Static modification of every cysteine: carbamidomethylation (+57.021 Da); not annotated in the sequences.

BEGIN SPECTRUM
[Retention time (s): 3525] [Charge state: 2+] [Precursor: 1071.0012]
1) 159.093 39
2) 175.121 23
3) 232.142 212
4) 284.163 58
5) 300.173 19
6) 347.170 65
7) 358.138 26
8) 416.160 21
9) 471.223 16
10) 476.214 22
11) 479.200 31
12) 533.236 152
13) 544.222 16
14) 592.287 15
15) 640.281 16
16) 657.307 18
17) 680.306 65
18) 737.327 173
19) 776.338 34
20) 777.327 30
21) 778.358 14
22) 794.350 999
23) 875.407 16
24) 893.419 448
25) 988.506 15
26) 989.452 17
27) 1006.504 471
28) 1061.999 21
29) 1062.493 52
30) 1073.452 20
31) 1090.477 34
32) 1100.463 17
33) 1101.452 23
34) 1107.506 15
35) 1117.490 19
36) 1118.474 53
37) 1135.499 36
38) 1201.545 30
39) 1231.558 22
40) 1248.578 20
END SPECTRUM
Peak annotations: 159.093: imm. W | 175.121: y1 | 232.142: y2 | 300.173: internal LW | 347.170: y3 | 358.138: internal NDQ | 416.160: internal WND | 471.223: internal NDQL | 476.214: y4 | 533.236: y5 | 544.222: internal WNDQ | 680.306: y6 | 737.327: y7 | 776.338: y8-H2O | 777.327: y8-NH3 | 794.350: y8 | 875.407: y9-H2O | 893.419: y9 | 1006.504: y10 | 1061.999: precursor-H2O(2+) | 1062.493: precursor-NH3(2+) | 1107.506: a8 | 1117.490: b8-H2O | 1118.474: b8-NH3 | 1135.499: b8 | 1231.558: b9-NH3 | 1248.578: b9
Peptide matches:
1. (ac)-CLWNDQLYLVGGFGEDGR (confident, 99%)
Formula: C95H137N25O30S
Monoisotopic mass: 2139.9684 Da
Precursor error: +9.1 ppm
Protein match: Kelch domain-containing protein 9 (KLHDC9, Q8NEP7)
Position in protein: 320-337
Organism: Homo sapiens
Neutral mass: 2139.988 Da

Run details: organism=Homo sapiens. Precursors were fragmented using HCD.